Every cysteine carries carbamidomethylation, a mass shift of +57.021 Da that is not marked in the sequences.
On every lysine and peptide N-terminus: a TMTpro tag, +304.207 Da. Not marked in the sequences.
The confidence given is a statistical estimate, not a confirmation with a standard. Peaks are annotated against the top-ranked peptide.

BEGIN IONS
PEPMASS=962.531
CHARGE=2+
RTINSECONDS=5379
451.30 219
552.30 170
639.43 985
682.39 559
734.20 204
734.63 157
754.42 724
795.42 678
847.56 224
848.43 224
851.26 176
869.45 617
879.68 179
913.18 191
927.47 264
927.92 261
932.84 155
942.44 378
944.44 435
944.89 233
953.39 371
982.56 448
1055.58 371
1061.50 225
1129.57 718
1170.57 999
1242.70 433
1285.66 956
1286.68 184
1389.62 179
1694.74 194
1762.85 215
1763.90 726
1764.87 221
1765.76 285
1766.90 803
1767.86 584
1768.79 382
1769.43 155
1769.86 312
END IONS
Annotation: y(1) at 451.30; y(2) at 552.30; y(3) at 639.43; y(4) at 754.42; y(5) at 869.45; y(6) at 982.56; y(7) at 1129.57; y(8) at 1242.70; y(9) at 1389.62; b(3) at 682.39; b(4) at 795.42; b(5) at 942.44; b(6) at 1055.58; b(7) at 1170.57; b(8) at 1285.66; precursor-H2O²⁺ at 953.39; b(8) 13C at 1286.68
Best hit: TEFLFLDDSTK (prob. 99%)
PTMs: only the fixed ones
Formula: C76[13C]14H140N14[15N]4O27
Calculated mass: 1923.0486 Da
Share of listed intensity explained: 57%
Cleavages seen: 9 of 10
From protein: Phosphoenolpyruvate-protein phosphotransferase (KY5_1120, A0A291Q3P3)
Position in protein: 289-299
Measured neutral mass: 1923.047 Da
Residues whose order the peaks leave open: T1-E2

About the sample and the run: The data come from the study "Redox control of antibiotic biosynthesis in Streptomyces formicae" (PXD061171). The sample analysed here came from Streptomyces formicae. Experimental condition: material: whole-cell biomass; medium: SFM agar; time: 5 days growth. Protein cleavage by trypsin. The measurements used Orbitrap Eclipse as the mass spectrometer and CID for fragmentation. Expect fragment mass errors of up to 0.5 m/z.